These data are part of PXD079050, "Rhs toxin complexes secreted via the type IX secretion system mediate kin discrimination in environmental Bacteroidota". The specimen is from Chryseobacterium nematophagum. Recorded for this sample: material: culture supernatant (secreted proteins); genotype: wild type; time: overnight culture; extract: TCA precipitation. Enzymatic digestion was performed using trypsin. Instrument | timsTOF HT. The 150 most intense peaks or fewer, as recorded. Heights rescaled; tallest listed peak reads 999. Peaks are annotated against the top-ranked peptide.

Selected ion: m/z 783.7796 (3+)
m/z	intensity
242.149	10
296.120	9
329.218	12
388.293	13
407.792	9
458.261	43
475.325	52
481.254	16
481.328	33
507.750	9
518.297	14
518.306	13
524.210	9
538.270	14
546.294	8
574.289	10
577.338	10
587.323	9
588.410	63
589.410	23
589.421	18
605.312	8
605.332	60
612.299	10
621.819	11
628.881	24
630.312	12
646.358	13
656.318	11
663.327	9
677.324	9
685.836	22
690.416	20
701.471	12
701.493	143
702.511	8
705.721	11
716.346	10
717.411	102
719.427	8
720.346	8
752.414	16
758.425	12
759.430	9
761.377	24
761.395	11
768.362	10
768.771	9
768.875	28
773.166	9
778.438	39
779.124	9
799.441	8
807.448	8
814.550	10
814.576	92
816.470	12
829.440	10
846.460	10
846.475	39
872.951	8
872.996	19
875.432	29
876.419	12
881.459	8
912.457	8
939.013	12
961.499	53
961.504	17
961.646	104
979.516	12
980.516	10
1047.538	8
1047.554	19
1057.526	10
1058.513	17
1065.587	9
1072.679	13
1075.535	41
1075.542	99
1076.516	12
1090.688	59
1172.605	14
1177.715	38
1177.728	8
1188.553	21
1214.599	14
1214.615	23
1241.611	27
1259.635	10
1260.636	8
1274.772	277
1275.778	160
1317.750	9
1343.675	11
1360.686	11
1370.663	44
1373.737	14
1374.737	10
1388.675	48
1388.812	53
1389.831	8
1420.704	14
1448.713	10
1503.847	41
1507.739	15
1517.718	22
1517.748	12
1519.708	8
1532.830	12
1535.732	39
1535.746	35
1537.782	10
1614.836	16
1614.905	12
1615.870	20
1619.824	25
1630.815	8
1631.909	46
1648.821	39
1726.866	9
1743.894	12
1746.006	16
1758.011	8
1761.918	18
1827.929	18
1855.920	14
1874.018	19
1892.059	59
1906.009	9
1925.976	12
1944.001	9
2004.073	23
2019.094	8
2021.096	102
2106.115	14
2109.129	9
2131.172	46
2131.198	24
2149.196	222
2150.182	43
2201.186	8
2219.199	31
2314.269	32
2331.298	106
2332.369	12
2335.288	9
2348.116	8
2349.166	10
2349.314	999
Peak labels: 388.293 y3 +IKK, 475.325 y4 +S, 588.410 y5 +L, 701.493 y6 +L, 814.576 y7 +I, 407.792 y7++, 961.646 y8 +F, 481.328 y8++, 1090.688 y9 +E, 1177.715 y10 +S, 1274.772 y11 +P, 1388.812 y12 +N, 1503.847 y13 +N[+0.9840], 1631.909 y14 +Q, 872.996 y15++ +L, 1892.059 y16 +F, 2021.096 y17 +E, 2149.196 y18 +K, 329.218 b3 +SIK, 458.261 b4 +E, 605.332 b5 +F, 846.475 b7 +LQ, 961.499 b8 +N[+0.9840], 481.254 b8++, 1075.542 b9 +N, 538.270 b9++, 1172.605 b10 +P, 1259.635 b11 +S, 630.312 b11++, 1388.675 b12 +E, 1535.732 b13 +F, 1648.821 b14 +I, 1761.918 b15 +L, 881.459 b15++, 1072.679 y9-H2O, 628.881 y11-H2O++, 807.448 y14-H2O++, 2004.073 y17-NH3, 2131.172 y18-H2O, 587.323 b5-H2O, 829.440 b7-NH3, 1057.526 b9-H2O, 1058.513 b9-NH3, 1241.611 b11-H2O, 1370.663 b12-H2O, 685.836 b12-H2O++, 1517.718 b13-H2O, 1630.815 b14-H2O, 1743.894 b15-H2O, 872.951 b15-NH3++, 1944.001 b17-H2O, 577.338 a5, 1047.554 a9, 1507.739 a13, 2349.314 precursor, 242.149 internal LQ, 518.297 internal IKEF, 574.289 internal PSEFI, 589.410 y5 isotope, 1260.636 b11 isotope, 1275.778 y11 isotope, 2150.182 y18 isotope
Peptide matches: {"SIKEFLQN[+0.9840]NPSEFILLSIKK": 0.99}
Mods: deamidation on N8 | Formula: C109H177N25O32 | Monoisotopic mass: 2348.2991 Da | Error: +7.6 ppm | Intensity explained: 72% | Cleavages seen: 16 of 19 | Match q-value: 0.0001